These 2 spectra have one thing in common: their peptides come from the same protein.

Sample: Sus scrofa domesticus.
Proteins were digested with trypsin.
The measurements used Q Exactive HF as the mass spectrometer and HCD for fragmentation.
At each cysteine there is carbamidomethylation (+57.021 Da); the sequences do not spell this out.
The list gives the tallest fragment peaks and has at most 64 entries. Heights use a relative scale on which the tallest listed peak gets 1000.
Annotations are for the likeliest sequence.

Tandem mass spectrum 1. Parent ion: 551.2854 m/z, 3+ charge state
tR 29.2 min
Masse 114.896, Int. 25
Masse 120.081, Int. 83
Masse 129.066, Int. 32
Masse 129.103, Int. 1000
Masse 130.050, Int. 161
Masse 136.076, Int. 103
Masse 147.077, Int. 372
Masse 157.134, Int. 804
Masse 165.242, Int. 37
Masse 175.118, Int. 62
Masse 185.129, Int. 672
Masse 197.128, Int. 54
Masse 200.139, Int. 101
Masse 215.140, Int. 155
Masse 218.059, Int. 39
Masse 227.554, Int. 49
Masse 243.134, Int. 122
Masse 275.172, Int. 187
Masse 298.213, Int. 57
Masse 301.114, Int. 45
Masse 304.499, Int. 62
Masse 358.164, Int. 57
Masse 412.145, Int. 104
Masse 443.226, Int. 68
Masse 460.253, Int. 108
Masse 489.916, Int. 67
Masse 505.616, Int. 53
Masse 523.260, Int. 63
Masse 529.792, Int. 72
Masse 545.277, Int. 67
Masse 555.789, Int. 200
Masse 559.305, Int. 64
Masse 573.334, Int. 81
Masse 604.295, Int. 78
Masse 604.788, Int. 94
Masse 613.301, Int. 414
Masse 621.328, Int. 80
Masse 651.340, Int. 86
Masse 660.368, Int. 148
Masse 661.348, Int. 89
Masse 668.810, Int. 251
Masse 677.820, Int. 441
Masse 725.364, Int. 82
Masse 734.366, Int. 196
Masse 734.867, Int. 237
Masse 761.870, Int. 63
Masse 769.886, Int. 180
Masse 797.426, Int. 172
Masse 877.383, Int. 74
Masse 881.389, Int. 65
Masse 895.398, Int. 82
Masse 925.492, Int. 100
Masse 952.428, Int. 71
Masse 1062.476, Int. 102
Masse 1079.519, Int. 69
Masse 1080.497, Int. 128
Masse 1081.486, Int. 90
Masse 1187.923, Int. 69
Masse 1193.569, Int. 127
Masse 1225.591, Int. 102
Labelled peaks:
147.077 → y1
275.172 → y2
460.253 → y5
573.334 → y6
660.368 → y7
797.426 → y8
925.492 → y9
555.789 → y11^2+
1225.591 → y12
613.301 → y12^2+
677.820 → y13^2+
734.366 → y14^2+
769.886 → y15^2+
185.129 → b2
298.213 → b3
1079.519 → b10
129.066 → y1-18
130.050 → y1-17
443.226 → y5-17
604.295 → y12-18^2+
604.788 → y12-17^2+
668.810 → y13-18^2+
725.364 → y14-18^2+
1062.476 → b10-17
157.134 → a2
545.277 → prec-18^3+
200.139 → AK internal
215.140 → IE-28 internal
243.134 → IE internal
301.114 → DGQ internal
358.164 → IED internal
734.867 → y14^2+ iso1
Likeliest peptide: IAIEDGQQHSLGGAKQ
Confidence: 99%

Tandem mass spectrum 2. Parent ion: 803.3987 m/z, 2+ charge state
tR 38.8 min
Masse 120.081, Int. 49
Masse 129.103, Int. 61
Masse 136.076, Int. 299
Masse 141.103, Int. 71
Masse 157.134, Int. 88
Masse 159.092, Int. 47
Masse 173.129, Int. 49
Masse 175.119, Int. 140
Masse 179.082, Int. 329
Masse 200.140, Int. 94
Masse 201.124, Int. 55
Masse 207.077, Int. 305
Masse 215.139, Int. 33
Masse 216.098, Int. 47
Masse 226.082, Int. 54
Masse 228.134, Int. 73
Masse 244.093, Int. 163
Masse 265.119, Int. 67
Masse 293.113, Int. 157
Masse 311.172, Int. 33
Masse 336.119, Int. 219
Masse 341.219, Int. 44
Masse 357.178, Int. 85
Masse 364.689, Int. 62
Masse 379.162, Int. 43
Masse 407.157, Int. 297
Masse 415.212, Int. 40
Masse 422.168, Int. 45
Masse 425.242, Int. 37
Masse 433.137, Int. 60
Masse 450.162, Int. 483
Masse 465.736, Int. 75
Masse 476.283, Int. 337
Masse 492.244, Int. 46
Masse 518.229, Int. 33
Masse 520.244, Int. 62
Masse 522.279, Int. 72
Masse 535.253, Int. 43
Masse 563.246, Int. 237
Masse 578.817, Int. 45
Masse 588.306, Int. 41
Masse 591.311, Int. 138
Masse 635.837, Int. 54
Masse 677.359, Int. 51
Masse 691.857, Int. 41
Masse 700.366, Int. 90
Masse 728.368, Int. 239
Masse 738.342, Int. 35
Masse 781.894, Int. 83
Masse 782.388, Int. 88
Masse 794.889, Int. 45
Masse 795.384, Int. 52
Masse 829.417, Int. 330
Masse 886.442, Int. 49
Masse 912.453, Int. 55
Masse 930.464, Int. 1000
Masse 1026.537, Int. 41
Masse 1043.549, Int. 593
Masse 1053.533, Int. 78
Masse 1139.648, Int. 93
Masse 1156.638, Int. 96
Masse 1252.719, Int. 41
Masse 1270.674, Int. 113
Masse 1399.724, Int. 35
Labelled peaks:
175.119 → y1
476.283 → y4
591.311 → y5
728.368 → y6
364.689 → y6^2+
829.417 → y7
415.212 → y7^2+
930.464 → y8
465.736 → y8^2+
1043.549 → y9
522.279 → y9^2+
1156.638 → y10
578.817 → y10^2+
1270.674 → y11
635.837 → y11^2+
1399.724 → y12
700.366 → y12^2+
207.077 → b1
336.119 → b2
450.162 → b3
563.246 → b4
912.453 → y8-18
433.137 → b3-17
179.082 → a1
422.168 → a3
535.253 → a4
794.889 → prec-17^2+
200.140 → NL-28 internal
215.139 → IT internal
216.098 → EN-28 internal
226.082 → EN-18 internal
228.134 → NL internal
244.093 → EN internal
341.219 → NLI internal
357.178 → ENL internal
136.076 → imm(Y)
795.384 → prec-17^2+ iso1
Likeliest peptide: [+43.0058]-YENLITTHDSTIR
Confidence: 85%

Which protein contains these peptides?
Fibrinogen gamma chain (FGG, A0A8D1JIK3).

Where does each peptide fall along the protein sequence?
YENLITTHDSTIR (123-135), IAIEDGQQHSLGGAKQ (419-434).

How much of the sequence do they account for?
Of 454 residues, they cover 29 (6%).